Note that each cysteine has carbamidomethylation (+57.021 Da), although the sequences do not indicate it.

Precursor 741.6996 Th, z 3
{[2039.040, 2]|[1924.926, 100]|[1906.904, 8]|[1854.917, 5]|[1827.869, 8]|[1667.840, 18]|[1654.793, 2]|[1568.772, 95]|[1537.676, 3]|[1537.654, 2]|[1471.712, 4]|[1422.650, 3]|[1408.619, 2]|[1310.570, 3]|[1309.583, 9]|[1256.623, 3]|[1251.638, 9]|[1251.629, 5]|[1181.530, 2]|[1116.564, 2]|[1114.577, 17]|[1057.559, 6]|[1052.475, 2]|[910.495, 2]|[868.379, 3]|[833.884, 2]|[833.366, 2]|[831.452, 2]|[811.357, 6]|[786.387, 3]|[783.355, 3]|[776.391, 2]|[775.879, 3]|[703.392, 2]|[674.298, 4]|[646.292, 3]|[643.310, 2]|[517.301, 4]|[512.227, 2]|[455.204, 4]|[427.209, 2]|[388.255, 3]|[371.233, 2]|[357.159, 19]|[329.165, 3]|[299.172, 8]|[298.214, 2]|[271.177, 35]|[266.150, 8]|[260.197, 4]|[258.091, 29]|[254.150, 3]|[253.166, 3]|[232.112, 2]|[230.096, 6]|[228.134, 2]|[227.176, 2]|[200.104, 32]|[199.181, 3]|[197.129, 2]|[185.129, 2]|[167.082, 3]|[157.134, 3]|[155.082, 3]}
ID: AAGVPCVPGYHGPEQSVEQLK
Conf.: 99%
Close rivals: none found
Modifications: only the fixed ones; Mass error: -0.9 ppm; Intensity explained: 80%; Bond coverage: 14 of 20; Protein: Uncharacterized protein (SMACR_01282, A0A8S8ZXI4); Residues: 173-193; Protein's organism: Sordaria macrospora; Precursor neutral mass: 2222.077 Da
Assigned peaks:
{[2039.040, 2] <n/a>|[1924.926, 100] <y17+>|[1906.904, 8] <y17-H2O+>|[1854.917, 5] <n/a>|[1827.869, 8] <y16+>|[1667.840, 18] <y15+>|[1654.793, 2] <n/a>|[1568.772, 95] <y14+>|[1537.676, 3] <n/a>|[1537.654, 2] <n/a>|[1471.712, 4] <y13+>|[1422.650, 3] <n/a>|[1408.619, 2] <n/a>|[1310.570, 3] <n/a>|[1309.583, 9] <n/a>|[1256.623, 3] <n/a>|[1251.638, 9] <n/a>|[1251.629, 5] <y11+>|[1181.530, 2] <n/a>|[1116.564, 2] <n/a>|[1114.577, 17] <y10+>|[1057.559, 6] <y9+>|[1052.475, 2] <n/a>|[910.495, 2] <n/a>|[868.379, 3] <n/a>|[833.884, 2] <n/a>|[833.366, 2] <n/a>|[831.452, 2] <y7+>|[811.357, 6] <n/a>|[786.387, 3] <n/a>|[783.355, 3] <n/a>|[776.391, 2] <n/a>|[775.879, 3] <y14-H2O++>|[703.392, 2] <y6+>|[674.298, 4] <int PCVPGY>|[646.292, 3] <n/a>|[643.310, 2] <n/a>|[517.301, 4] <y4+>|[512.227, 2] <int PGYHG>|[455.204, 4] <int PGYH>|[427.209, 2] <n/a>|[388.255, 3] <y3+>|[371.233, 2] <y3-NH3+>|[357.159, 19] <int VPC>|[329.165, 3] <n/a>|[299.172, 8] <b4+>|[298.214, 2] <n/a>|[271.177, 35] <a4+>|[266.150, 8] <n/a>|[260.197, 4] <y2+>|[258.091, 29] <int PC>|[254.150, 3] <int GVP>|[253.166, 3] <n/a>|[232.112, 2] <n/a>|[230.096, 6] <int PC-CO>|[228.134, 2] <int AGV>|[227.176, 2] <n/a>|[200.104, 32] <b3+>|[199.181, 3] <n/a>|[197.129, 2] <int VP>|[185.129, 2] <n/a>|[167.082, 3] <n/a>|[157.134, 3] <n/a>|[155.082, 3] <int PG>}

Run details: The biological material was derived from Sordaria macrospora. Digestion was done with trypsin. Measured on Q Exactive HF. Note that fragments of known charge are reported as if singly charged.